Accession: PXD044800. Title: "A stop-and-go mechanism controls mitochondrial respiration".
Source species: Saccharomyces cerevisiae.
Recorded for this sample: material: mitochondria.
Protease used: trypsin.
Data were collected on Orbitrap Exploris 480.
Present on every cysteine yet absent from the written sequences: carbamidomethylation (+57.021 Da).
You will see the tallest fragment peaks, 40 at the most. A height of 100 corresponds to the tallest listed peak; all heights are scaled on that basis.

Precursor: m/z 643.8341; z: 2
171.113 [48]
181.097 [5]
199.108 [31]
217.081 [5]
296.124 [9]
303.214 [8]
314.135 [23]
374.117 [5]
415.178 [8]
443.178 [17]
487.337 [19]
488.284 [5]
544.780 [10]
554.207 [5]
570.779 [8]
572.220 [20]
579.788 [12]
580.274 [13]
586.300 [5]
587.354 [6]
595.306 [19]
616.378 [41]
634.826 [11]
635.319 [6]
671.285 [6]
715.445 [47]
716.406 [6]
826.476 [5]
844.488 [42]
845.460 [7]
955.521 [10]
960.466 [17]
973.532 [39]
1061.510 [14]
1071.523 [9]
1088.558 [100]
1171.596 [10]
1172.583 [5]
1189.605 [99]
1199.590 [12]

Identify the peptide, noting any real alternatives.
1) PTDEEVEAIRK, probability 0.99

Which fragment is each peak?
171.113 = a(2); 181.097 = b(2)-H2O; 199.108 = b(2); 217.081 = int TD; 296.124 = b(3)-H2O; 303.214 = y(2); 314.135 = b(3); 374.117 = int DEE; 443.178 = b(4); 487.337 = y(4); 544.780 = y(9) 2+; 554.207 = b(5)-H2O; 570.779 = b(10) 2+; 572.220 = b(5); 586.300 = y(10)-H2O 2+; 595.306 = y(10) 2+; 616.378 = y(5); 634.826 = precursor-H2O 2+; 635.319 = precursor-NH3 2+; 671.285 = b(6); 715.445 = y(6); 826.476 = y(7)-H2O; 844.488 = y(7); 955.521 = y(8)-H2O; 973.532 = y(8); 1071.523 = y(9)-NH3; 1088.558 = y(9); 1171.596 = y(10)-H2O; 1172.583 = y(10)-NH3; 1189.605 = y(10)

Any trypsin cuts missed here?
Yes: after R10 (1 in all).

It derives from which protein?
Mitochondrial inner membrane m-AAA protease component YTA12 (YTA12, P40341), residues 65 to 75.

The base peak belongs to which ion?
The annotation at m/z 1088.558 is y(9), which stands for the last 9 residues (DEEVEAIRK), charge 1+.

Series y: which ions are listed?
y2, y4, y5, y6, y7, y8, y9 and y10.